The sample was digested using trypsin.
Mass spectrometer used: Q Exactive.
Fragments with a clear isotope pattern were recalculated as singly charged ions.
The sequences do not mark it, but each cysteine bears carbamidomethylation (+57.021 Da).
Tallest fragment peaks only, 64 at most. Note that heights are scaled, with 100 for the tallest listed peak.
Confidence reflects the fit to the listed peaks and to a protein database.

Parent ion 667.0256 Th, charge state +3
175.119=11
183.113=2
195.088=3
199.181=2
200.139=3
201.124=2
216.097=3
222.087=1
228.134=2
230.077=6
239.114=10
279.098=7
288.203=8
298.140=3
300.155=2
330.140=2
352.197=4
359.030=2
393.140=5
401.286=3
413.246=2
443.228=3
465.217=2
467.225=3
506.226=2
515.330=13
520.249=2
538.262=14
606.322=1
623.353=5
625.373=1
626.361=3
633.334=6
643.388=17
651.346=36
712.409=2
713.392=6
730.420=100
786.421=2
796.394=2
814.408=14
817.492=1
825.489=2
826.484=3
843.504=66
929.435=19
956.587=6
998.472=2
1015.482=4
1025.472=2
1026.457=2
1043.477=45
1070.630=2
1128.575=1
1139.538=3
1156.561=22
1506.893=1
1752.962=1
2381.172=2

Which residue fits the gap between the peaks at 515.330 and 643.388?
It works out to 128.058, which fits glutamine (Q) (residue mass 128.059).

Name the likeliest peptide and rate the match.
1. THLDALYDNLLSQNLLR [0.99]

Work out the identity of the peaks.
730.420 [y6]; 843.504 [y7]; 1043.477 [b9]; 651.346 [b6]; 1156.561 [b10]; 929.435 [b8]; 643.388 [y5]; 538.262 [b5]; 814.408 [b7]; 515.330 [y4]; 175.119 [y1]; 239.114 [b2]; 288.203 [y2]; 279.098 [internal-YD]; 230.077 [internal-DN]; 713.392 [y6-NH3]; 956.587 [y8]; 633.334 [b6-H2O]; 393.140 [internal-YDN]; 623.353 [a6]; 352.197 [b3]; 1015.482 [a9]; 467.225 [b4]; 826.484 [y7-NH3]; 1139.538 [b10-NH3]; 401.286 [y3]; 216.097 [internal-SQ]; 626.361 [y5-NH3]; 200.139 [internal-NL-CO]; 1026.457 [b9-NH3]; 465.217 [b8 2+]; 825.489 [y7-H2O]; 228.134 [internal-NL]; 300.155 [internal-LDA]; 1070.630 [y9]; 330.140 [internal-SQN]; 520.249 [b5-H2O]; 413.246 [y7-H2O 2+]; 796.394 [b7-H2O]; 712.409 [y6-H2O]; 506.226 [internal-LYDN]; 183.113 [internal-LS-H2O]; 201.124 [internal-LS]; 1025.472 [b9-H2O]

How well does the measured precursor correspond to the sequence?
The m/z should be 667.0251 in theory, so the error is +0.8 ppm.

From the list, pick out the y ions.
y1, y2, y3, y4, y5, y6, y7, y8 and y9.